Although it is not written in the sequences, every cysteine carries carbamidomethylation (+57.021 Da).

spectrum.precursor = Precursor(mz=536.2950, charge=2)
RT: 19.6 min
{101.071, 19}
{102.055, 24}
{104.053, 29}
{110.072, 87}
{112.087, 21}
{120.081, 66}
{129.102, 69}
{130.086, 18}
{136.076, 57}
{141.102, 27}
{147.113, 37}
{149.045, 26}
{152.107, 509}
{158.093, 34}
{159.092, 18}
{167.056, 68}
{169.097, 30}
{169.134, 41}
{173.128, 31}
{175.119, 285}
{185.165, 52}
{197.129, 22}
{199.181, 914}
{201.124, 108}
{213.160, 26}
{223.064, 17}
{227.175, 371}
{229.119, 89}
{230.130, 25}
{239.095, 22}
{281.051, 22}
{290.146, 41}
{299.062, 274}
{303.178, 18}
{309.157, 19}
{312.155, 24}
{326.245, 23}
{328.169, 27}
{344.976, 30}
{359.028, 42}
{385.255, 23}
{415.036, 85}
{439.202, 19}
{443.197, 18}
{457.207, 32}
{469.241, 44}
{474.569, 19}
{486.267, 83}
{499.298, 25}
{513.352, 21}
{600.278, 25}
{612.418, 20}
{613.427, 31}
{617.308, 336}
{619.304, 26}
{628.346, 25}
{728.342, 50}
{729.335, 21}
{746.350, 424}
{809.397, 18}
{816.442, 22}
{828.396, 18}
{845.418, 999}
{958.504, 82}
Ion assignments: 175.119 (y1), 290.146 (y2), 486.267 (y3), 617.308 (y4), 309.157 (y4^2), 746.350 (y5), 845.418 (y6), 958.504 (y7), 227.175 (b2), 326.245 (b3), 158.093 (y1-NH3), 469.241 (y3-NH3), 600.278 (y4-NH3), 728.342 (y5-H2O), 828.396 (y6-NH3), 199.181 (a2), 185.165 (int IV-CO), 201.124 (int VE-CO), 213.160 (int IV), 229.119 (int VE), 312.155 (int K[Crotonyl]D), 328.169 (int MK[Crotonyl]), 443.197 (int MK[Crotonyl]D), 102.055 (immonium E), 104.053 (immonium M), 112.087 (immonium R-NH3)
Match: LIVEMK[Crotonyl]DR (prob. 0.99)
Molecular formula: C47H82N12O14S | Explained intensity: 68% | Bonds covered: 7 of 7 | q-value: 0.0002 | Measured neutral mass: 1070.575 Da | Order taken from the database: none

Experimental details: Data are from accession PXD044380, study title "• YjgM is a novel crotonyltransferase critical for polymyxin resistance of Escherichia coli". The sample was obtained from Escherichia coli. Recorded for this sample: material: whole-cell protein; genotype: wild type; extract: crotonyl-lysine peptide enrichment. Peptides were generated by digestion with trypsin. Fragmentation by HCD; spectra measured on Q Exactive.